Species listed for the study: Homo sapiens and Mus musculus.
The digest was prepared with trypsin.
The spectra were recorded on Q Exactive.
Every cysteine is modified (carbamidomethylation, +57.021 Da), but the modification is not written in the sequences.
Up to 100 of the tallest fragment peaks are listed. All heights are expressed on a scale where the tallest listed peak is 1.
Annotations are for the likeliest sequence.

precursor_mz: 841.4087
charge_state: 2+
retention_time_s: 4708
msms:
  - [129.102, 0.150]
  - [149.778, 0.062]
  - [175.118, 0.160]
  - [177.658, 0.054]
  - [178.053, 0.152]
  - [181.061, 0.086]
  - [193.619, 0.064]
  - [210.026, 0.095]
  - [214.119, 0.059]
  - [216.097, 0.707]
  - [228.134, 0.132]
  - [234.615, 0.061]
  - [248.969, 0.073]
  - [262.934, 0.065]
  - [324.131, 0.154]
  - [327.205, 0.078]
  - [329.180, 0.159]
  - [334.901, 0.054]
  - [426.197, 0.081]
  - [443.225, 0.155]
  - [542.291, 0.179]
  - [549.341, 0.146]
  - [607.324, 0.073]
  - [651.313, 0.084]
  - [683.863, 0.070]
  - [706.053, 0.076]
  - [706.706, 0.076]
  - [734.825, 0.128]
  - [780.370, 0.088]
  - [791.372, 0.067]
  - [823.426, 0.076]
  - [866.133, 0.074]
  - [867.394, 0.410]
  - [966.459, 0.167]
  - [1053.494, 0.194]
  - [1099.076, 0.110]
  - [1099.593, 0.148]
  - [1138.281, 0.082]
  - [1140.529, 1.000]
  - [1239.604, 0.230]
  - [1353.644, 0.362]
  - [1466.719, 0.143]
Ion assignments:
y10: 1140.529
b2: 216.097
y7: 867.394
y12: 1353.644
y11: 1239.604
y9: 1053.494
b5: 542.291
y8: 966.459
y1: 175.118
b3: 329.180
b4: 443.225
y13: 1466.719
int LN: 228.134
y6: 780.370
y5: 651.313
b4-NH3: 426.197
int NV: 214.119
Proposed peptide: SQLNVSSVSEQNAYR
Confidence in the match: almost certain, 99%
Modified residues: none; Molecular formula: C69H112N22O27; Calculated mass: 1680.8067 Da; Mass error: -2.3 ppm; Intensity explained: 65%; Cleavages seen: 10 of 14; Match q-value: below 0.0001; Protein match: Nucleic acid dioxygenase ALKBH1 (ALKBH1, Q13686); Residues: 65-79; Protein's organism: Homo sapiens; Precursor neutral mass: 1680.803 Da; Order not fixed by the main ion series: S1-Q2, Q11-Y14